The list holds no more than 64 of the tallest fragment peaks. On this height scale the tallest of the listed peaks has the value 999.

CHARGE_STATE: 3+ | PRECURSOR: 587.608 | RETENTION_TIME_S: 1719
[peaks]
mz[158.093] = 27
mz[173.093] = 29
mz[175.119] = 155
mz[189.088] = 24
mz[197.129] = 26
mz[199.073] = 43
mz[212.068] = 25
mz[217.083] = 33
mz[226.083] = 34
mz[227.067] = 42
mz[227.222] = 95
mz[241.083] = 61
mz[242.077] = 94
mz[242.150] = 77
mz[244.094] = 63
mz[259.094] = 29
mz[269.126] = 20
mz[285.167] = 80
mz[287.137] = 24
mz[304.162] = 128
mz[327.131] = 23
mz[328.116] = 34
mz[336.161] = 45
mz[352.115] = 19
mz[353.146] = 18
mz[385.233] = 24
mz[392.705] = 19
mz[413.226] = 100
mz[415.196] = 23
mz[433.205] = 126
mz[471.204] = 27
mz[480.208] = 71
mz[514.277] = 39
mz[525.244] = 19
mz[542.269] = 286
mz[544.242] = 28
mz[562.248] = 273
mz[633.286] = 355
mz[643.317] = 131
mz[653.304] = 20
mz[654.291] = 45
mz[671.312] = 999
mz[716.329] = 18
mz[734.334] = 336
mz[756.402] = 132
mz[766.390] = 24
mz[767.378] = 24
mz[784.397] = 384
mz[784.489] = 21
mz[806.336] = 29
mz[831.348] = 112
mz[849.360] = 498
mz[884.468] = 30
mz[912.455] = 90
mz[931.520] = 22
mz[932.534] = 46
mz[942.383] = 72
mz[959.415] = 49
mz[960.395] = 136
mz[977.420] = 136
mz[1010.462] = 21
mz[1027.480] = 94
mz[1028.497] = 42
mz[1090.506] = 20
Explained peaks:
* 671.312 = b5
* 849.360 = y7
* 784.397 = b6
* 633.286 = y5
* 734.334 = y6
* 542.269 = b4
* 562.248 = y4
* 175.119 = y1
* 977.420 = y8
* 960.395 = y8-NH3
* 756.402 = a6
* 643.317 = a5
* 304.162 = y2
* 433.205 = y3
* 831.348 = y7-H2O
* 413.226 = b3
* 1027.480 = b8
* 912.455 = b7
* 285.167 = b2
* 242.150 = int. LQ
* 480.208 = y8-H2O^2
* 244.094 = int. QD
* 241.083 = int. EE-H2O
* 959.415 = y8-H2O
* 336.161 = b5^2
* 654.291 = b5-NH3
* 199.073 = int. DT-H2O
* 514.277 = a4
* 217.083 = int. DT
* 259.094 = int. EE
* 173.093 = int. TA
* 544.242 = y4-H2O
* 158.093 = y1-NH3
* 287.137 = y2-NH3
* 385.233 = a3
* 189.088 = int. DT-CO
* 766.390 = b6-H2O
* 415.196 = y3-H2O
* 1010.462 = b8-NH3
* 653.304 = b5-H2O
* 1090.506 = y9
* 392.705 = b6^2
* 525.244 = b4-NH3
* 716.329 = y6-H2O
First choice: RQQEELQDTAEEER
Estimated confidence: very high, 99%
Alternatives: none found
Modified residues: none | Molecular formula: C69H113N23O31 | Bonds covered: 12 of 13 | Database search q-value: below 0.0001 | Protein's organism: Danio rerio | Neutral mass: 1759.802 Da

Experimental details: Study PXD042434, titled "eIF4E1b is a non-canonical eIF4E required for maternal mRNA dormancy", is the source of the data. Derived from Danio rerio. Digestion enzyme: trypsin. MS/MS fragmentation: HCD.